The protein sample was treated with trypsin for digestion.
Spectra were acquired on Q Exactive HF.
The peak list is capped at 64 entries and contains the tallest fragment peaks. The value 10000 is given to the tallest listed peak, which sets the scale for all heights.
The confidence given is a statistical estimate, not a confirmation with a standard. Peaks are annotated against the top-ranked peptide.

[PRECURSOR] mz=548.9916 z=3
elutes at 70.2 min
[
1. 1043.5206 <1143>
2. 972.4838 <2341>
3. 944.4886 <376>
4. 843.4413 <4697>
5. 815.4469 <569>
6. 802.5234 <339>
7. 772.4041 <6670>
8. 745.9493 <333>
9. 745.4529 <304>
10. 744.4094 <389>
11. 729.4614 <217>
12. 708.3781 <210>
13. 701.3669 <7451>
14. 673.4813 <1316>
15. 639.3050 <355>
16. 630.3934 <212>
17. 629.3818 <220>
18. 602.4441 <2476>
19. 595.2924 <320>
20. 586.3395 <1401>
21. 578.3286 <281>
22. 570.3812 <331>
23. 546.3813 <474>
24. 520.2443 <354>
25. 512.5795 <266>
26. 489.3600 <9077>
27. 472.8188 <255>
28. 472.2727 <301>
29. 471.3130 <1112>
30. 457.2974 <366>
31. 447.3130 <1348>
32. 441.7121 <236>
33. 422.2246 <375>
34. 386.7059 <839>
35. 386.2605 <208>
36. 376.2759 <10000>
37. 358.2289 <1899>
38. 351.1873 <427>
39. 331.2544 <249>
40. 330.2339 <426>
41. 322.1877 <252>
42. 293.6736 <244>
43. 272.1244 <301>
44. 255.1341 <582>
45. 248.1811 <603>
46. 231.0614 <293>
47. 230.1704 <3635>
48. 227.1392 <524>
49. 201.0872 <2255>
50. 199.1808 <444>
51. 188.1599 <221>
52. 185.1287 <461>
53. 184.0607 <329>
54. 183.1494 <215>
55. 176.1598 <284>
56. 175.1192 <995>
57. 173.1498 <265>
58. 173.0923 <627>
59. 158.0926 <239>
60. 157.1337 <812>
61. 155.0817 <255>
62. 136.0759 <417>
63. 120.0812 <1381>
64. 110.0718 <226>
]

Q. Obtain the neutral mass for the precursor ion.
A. First m/z − 1.00728, then × 3: 1643.953 Da.

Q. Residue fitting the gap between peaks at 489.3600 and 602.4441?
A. A difference of 113.0841 is observed; it matches leucine or isoleucine (L/I), residue mass 113.0841.

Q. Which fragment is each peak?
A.
- 376.28: y1 +K(+229.16)
- 489.36: y2 +L
- 602.44: y3 +L
- 673.48: y4 +A
- 802.52: y5 +E
- 358.23: b1 +(+229.16)-Q
- 471.31: b2 +L
- 586.34: b3 +D
- 701.37: b4 +D
- 772.40: b5 +A
- 843.44: b6 +A
- 972.48: b7 +E
- 1043.52: b8 +A
- 330.23: a1
- 744.41: a5
- 815.45: a6
- 944.49: a7
- 157.13: int. AL-CO
- 173.09: int. AE-CO
- 185.13: int. AL
- 201.09: int. AE
- 231.06: int. DD
- 272.12: int. AAE
- 230.17: whole tag

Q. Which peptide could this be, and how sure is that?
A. (+229.16)-QLDDAAEALLK(+229.16) 99%